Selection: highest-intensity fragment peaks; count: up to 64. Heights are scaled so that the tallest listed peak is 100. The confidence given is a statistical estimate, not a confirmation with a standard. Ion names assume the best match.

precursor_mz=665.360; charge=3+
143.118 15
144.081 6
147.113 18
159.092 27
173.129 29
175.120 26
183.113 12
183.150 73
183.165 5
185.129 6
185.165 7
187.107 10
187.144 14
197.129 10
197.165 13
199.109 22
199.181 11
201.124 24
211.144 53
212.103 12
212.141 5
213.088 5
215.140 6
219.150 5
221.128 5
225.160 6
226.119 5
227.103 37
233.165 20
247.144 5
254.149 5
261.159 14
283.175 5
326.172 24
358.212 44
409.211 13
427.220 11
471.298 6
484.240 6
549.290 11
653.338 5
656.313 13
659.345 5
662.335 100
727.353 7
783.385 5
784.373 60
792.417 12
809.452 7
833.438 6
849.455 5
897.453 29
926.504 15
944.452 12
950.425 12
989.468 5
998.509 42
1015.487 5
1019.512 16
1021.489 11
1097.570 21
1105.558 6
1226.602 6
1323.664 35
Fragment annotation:
  175.120 y1
  656.313 y5
  727.353 y6
  784.373 y7
  897.453 y8
  998.509 y9
  1097.570 y10
  549.290 y10(2+)
  1226.602 y11
  1323.664 y12
  662.335 y12(2+)
  792.417 y14(2+)
  201.124 b2
  653.338 y12-18(2+)
  183.113 b2-18
  173.129 a2
  183.150 int(IP-28)
  187.144 int(TI-28)
  197.129 int(TI-18)
  199.109 int(PE-28)
  211.144 int(IP)
  215.140 int(TI)
  227.103 int(PE)
  233.165 int(IF-28)
  261.159 int(IF)
  326.172 int(PEV)
  358.212 int(PIF)
  427.220 int(PEVT)
  471.298 int(IPIF)
ID: SIPIFLPEVTIGAHQTDR
ID confidence: 99%
PTMs: none
Formula: C90H144N24O27
Calculated mass: 1993.0633 Da
Backbone bonds with an ion: 11 of 17
Measured neutral mass: 1993.058 Da

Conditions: The biological source of the sample is Homo sapiens. Fragmentation: HCD.